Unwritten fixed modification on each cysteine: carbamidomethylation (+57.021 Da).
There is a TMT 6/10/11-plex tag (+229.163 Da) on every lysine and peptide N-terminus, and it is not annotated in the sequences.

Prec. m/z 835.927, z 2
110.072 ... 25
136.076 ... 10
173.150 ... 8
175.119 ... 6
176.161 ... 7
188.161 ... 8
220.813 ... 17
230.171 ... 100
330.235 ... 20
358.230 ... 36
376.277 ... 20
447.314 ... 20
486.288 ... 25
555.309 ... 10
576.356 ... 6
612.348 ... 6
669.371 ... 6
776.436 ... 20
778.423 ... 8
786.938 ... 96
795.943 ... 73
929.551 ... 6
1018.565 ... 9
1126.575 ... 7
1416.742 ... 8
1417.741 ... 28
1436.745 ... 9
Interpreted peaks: {"y1 +K": 376.277, "y2 +A": 447.314, "y3 +E": 576.356, "y5 +AE": 776.436, "y7 +LE": 1018.565, "b1 +Q": 358.230, "b2 +Q": 486.288, "b3-H3PO4": 555.309, "a1": 330.235, "prec-H3PO4²⁺": 786.938, "tag ion": 230.171}
Peptide: QQS[Phospho]LEAEEAK
Estimated confidence: confident, 99%
PTMs: phosphorylation on S3; Backbone bonds with an ion: 7 of 9; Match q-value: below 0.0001; Precursor neutral mass: 1669.839 Da; Order not fixed by the main ion series: L4-E5, A6-E7

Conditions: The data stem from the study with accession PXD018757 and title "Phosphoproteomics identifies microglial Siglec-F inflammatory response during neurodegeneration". Taxonomy: Mus musculus. Recorded for this sample: method: TMT labelled, phosphopeptide enrichment, LC-MS/MS. Protein digestion was performed with trypsin. Peptides were fragmented with HCD.